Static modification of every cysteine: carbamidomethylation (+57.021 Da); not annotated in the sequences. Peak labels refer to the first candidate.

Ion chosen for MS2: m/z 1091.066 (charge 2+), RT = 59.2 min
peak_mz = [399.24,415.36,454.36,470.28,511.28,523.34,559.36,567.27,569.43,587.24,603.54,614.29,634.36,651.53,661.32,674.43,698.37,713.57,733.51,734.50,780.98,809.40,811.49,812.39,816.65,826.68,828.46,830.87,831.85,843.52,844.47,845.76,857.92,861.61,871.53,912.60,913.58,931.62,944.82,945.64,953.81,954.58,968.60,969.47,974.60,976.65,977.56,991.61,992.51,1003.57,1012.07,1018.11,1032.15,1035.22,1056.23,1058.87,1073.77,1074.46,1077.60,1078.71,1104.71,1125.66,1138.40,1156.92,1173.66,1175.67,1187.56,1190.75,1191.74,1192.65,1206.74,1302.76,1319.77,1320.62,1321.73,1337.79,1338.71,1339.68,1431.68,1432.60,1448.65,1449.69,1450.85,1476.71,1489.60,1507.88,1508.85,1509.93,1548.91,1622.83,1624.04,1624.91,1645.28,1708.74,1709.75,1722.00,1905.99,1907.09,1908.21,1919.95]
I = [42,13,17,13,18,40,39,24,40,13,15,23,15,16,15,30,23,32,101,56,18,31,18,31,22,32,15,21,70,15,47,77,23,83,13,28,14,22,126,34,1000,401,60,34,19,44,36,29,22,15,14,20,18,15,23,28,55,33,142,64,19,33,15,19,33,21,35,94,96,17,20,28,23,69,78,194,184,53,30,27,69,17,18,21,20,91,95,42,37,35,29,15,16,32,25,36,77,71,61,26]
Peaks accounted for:
733.51 → y6
861.61 → y7 +Q
976.65 → y8 +D
1077.60 → y9 +T
1190.75 → y10 +L
1337.79 → y11 +F
1507.88 → y13 +GI
1622.83 → y14 +D
1722.00 → y15 +V
1905.99 → y17 +PS
953.81 → y17^2+
559.36 → b5
674.43 → b6 +D
991.61 → b9 +GIF
1320.62 → b12 +LTD
1448.65 → b13 +Q
1708.74 → b15 +PY
1173.66 → y10-NH3
1319.77 → y11-H2O
944.82 → y17-H2O^2+
713.57 → b7-H2O
1187.56 → b11-H2O
1302.76 → b12-H2O
1431.68 → b13-NH3
734.50 → y6 iso1
992.51 → b9 iso1
1078.71 → y9 iso1
1338.71 → y11 iso1
1432.60 → b13-NH3 iso1
1449.69 → b13 iso1
1508.85 → y13 iso1
1709.75 → b15 iso1
1907.09 → y17 iso1
Best candidate: FQPSVDGIFLTDQPYNLVK - 99%
Modifications: none | Elemental formula: C102H153N23O30 | Theoretical neutral mass: 2180.1154 Da | Protein: Carboxylic ester hydrolase (ACA1_183640, L8H9L6) | Protein positions: 292-310 | Species: Acanthamoeba castellanii | Observed mass: 2180.117 Da | Specificity: one end was not made by the enzyme

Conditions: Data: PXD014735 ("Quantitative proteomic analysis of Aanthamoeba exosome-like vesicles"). Organism of origin: Acanthamoeba castellanii. Recorded for this sample: strain: ATCC 30010; material: extracellular vesicles from culture supernatant; medium: PYG medium (proteose peptone yeast extract glucose); extract: exosome-like vesicle protein, trypsin digest, desalted. Protease for the digest: trypsin. Measured on LTQ Orbitrap (CID). The fragment scans are low resolution (about ±0.5 m/z).